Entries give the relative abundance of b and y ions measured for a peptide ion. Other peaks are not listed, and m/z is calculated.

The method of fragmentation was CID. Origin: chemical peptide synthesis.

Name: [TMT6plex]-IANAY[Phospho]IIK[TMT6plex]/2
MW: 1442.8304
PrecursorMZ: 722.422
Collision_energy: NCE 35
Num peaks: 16
343.254 559 b1
376.276 999 y1
414.291 300 b2
458.759 40 y5 2+
489.360 240 y2
528.334 320 b3
551.299 40 y7 2+
599.371 230 b4
602.444 200 y3
842.401 160 b5
845.474 260 y4
916.511 589 y5
955.485 180 b6
1030.554 400 y6
1068.569 699 b7
1101.591 699 y7

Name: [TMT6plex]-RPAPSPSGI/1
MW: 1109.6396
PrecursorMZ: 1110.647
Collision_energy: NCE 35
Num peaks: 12
373.208 270 y4
386.271 500 b1
460.240 50 y5
483.324 60 b2
554.361 150 b3
557.293 539 y6
628.330 40 y7
725.383 999 y8
738.446 220 b5
835.499 30 b6
922.531 240 b7
979.552 450 b8

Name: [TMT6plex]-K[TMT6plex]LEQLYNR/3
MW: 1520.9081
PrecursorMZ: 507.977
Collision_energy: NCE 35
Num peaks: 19
175.119 160 y1
289.162 30 y2
294.218 280 b1 2+
350.760 200 b2 2+
415.281 789 b3 2+
452.225 100 y3
479.310 949 b4 2+
535.852 799 b5 2+
565.309 140 y4
587.428 50 b1
617.384 470 b6 2+
674.405 999 b7 2+
693.368 310 y5
700.512 20 b2
822.410 100 y6
829.555 30 b3
935.495 100 y7
957.613 10 b4
1070.697 10 b5

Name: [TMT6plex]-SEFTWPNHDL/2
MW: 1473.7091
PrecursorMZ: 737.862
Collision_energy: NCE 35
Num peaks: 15
384.188 90 y3
446.245 80 b2
498.231 20 y4
515.243 20 y8 2+
593.313 70 b3
595.283 400 y5
614.801 270 b8 2+
672.315 999 b9 2+
694.361 230 b4
781.363 70 y6
880.440 719 b5
882.410 40 y7
977.493 10 b6
1029.479 20 y8
1091.536 200 b7

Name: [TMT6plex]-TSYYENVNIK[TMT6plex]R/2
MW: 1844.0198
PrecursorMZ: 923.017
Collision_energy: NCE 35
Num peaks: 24
331.218 210 b1
418.250 280 b2
486.811 130 y6 2+
532.377 230 y2
581.313 310 b3
632.864 90 y8 2+
645.461 110 y3
714.396 220 y9 2+
744.377 320 b4
757.912 100 y10 2+
759.504 360 y4
835.961 909 b10 2+
858.572 649 y5
873.419 999 b5
972.615 819 y6
987.462 290 b6
1086.531 310 b7
1101.658 509 y7
1200.573 260 b8
1264.721 519 y8
1313.657 270 b9
1427.784 300 y9
1514.816 519 y10
1670.915 559 b10